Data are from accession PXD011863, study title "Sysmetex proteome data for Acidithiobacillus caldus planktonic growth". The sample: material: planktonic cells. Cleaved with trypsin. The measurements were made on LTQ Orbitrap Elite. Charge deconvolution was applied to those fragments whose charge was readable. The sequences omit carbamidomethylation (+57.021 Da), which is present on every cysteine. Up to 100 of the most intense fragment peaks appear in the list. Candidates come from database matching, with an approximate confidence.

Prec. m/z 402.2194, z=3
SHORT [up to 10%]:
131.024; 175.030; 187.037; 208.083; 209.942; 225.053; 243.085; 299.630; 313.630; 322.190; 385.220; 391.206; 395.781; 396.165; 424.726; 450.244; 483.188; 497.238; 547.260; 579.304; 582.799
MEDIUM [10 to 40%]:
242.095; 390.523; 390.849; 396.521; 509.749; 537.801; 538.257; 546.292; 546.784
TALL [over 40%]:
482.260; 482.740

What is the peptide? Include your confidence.
#1 LQDRIEQFR (confidence 0.99)

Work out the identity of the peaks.
y2 (322.190) | y3 (450.244) | y4 (579.304) | y6^2+ (424.726) | y7^2+ (482.260) | y8^2+ (546.292) | internal DRI (385.220)

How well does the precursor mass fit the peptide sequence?
That is an error of +0.3 ppm, since the calculated m/z is 402.2193.

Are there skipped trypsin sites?
1 left uncut: after R4.

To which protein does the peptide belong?
Phage shock protein A (BAE27_15625, A0A1E7YIJ3), residues 125 to 133.

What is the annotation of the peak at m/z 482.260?
The peak at m/z 482.260 is y7^2+: the last 7 residues (DRIEQFR), charge 2+.